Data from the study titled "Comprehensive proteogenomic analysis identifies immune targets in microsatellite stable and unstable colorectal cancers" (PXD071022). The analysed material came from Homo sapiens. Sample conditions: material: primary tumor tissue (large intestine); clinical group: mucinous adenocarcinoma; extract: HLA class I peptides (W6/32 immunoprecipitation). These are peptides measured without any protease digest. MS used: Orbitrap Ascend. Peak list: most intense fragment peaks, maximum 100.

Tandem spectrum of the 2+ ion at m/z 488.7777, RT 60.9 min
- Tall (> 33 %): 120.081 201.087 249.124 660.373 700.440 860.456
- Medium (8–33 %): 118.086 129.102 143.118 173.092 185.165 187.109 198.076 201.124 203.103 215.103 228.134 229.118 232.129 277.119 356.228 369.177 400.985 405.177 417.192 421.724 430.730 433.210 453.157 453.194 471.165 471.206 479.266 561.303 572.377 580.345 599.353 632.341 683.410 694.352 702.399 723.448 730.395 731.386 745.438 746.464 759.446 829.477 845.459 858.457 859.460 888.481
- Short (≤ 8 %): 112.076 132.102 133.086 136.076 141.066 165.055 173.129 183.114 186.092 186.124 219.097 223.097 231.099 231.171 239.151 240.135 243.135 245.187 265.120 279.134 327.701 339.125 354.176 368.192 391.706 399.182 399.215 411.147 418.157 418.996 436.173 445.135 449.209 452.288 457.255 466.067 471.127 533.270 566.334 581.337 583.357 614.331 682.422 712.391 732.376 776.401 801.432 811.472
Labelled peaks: 118.09 y1 | 120.08 imm. F | 215.10 y2-NH3 | 232.13 y2 | 249.12 a2 | 277.12 b2 | 356.23 int(QKV) | 405.18 b3 | 421.72 b7-NH3++ | 533.27 b4 | 572.38 y5 | 614.33 b5-H2O | 632.34 b5 | 683.41 y6-NH3 | 700.44 y6 | 811.47 y7-H2O | 829.48 y7 | 859.46 b7
Peptide candidates:
#1 FEQKVLNV [firm]
Elemental formula: C45H73N11O13 | Share of listed intensity explained: 34% | Bonds covered: 7 of 7 | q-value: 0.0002 | Protein match: Alpha-parvin (PARVA, Q9NVD7) | Organism: Homo sapiens | Observed mass: 975.541 Da | Residues whose order the peaks leave open: none